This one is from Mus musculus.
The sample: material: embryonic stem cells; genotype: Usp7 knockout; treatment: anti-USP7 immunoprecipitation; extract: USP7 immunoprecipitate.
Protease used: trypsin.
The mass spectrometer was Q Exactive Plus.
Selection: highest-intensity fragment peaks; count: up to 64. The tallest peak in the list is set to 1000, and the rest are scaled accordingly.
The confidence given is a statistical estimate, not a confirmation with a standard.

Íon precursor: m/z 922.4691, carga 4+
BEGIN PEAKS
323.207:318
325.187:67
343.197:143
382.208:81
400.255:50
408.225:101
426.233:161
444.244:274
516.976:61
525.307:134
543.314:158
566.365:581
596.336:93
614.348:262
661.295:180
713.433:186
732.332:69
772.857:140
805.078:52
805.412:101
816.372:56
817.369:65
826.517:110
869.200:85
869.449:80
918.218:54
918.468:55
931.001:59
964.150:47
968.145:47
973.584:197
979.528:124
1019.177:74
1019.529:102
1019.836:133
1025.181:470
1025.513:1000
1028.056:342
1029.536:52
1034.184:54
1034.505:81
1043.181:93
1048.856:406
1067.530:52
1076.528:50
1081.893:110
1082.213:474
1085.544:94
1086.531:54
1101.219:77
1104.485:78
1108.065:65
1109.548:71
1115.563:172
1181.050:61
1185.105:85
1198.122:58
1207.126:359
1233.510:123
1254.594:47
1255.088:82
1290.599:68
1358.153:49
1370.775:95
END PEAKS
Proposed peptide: VDKTVAPSTC(+57.02)SKPTC(+57.02)PPPELLGGPSVFIFPPKPK, carrying a calcium ion in place of two protons (+37.947 Da) at an undetermined site
Confidence: 40%
Fragment annotation:
| m/z | ion |
|---|---|
| 566.365 | y_5 |
| 713.433 | y_6 |
| 826.517 | y_7 |
| 973.584 | y_8 |
| 1370.775 | y_13 |
| 931.001 | y_17++ |
| 979.528 | y_18++ |
| 1028.056 | y_19++ |
| 1108.065 | y_20++ |
| 1207.126 | y_22++ |
| 805.078 | y_22+++ |
| 1025.181 | y_28+++ |
| 1048.856 | y_29+++ |
| 1081.893 | y_30+++ |
| 1115.563 | y_31+++ |
| 343.197 | b_3 |
| 444.244 | b_4 |
| 543.314 | b_5 |
| 614.348 | b_6 |
| 1019.529 | y_19-NH3++ |
| 1198.122 | y_22-H2O++ |
| 325.187 | b_3-H2O |
| 426.233 | b_4-H2O |
| 525.307 | b_5-H2O |
| 596.336 | b_6-H2O |
| 918.218 | parent-NH3++++ |
| 323.207 | PPK internal |
| 400.255 | KTVA internal |
| 408.225 | FIF internal |
| 661.295 | PSTC(+57.02)SK internal |
| 805.412 | y_22+++ M+1 |
| 918.468 | parent-NH3++++ M+1 |
| 1025.513 | y_28+++ M+1 |